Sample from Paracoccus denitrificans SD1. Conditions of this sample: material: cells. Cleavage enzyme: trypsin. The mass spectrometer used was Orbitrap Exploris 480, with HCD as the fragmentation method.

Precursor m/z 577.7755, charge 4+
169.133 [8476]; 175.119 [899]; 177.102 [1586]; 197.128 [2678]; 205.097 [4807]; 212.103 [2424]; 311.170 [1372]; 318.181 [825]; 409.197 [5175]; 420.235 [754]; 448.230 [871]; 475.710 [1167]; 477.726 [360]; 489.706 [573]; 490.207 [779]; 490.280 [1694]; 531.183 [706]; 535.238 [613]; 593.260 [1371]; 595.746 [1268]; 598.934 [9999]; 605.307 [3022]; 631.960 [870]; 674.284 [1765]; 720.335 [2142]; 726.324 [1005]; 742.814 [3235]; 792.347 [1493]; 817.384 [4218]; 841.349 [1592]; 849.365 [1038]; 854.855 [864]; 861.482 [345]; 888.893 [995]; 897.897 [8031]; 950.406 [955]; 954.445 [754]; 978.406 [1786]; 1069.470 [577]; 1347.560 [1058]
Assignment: FGLPVPNVHYDDHPN(deam)DIAMR [99%]
Mods: deamidation on N15
Monoisotopic mass: 2307.0743 Da
Precursor error: -0.6 ppm
Intensity explained: 86%
From protein: Glucose-methanol-choline oxidoreductase (Pden_4710, A1BB77)
Residues: 410-429
Protein's organism: Paracoccus denitrificans
Residues the ladder does not order: F1-G2, Y10-D11, I17-M19
Interpreted peaks:
169.133 [8476] PV-CO internal; 175.119 [899] y1; 177.102 [1586] a2; 197.128 [2678] PV internal; 205.097 [4807] b2; 212.103 [2424] PN internal; 311.170 [1372] VPN internal; 318.181 [825] b3; 409.197 [5175] y7++; 420.235 [754] unknown; 448.230 [871] PNVH internal; 475.710 [1167] unknown; 477.726 [360] y8++; 489.706 [573] unknown; 490.207 [779] unknown; 490.280 [1694] y4; 531.183 [706] HYDD internal; 535.238 [613] y9++; 593.260 [1371] unknown; 595.746 [1268] unknown; 598.934 [9999] y15+++; 605.307 [3022] y5; 631.960 [870] y16+++; 674.284 [1765] y11++; 720.335 [2142] y6; 726.324 [1005] PNVHYD internal; 742.814 [3235] y12++; 792.347 [1493] y13++; 817.384 [4218] y7; 841.349 [1592] unknown; 849.365 [1038] y14++; 854.855 [864] unknown; 861.482 [345] unknown; 888.893 [995] y15-H2O++; 897.897 [8031] y15++; 950.406 [955] unknown; 954.445 [754] y8; 978.406 [1786] unknown; 1069.470 [577] y9; 1347.560 [1058] y11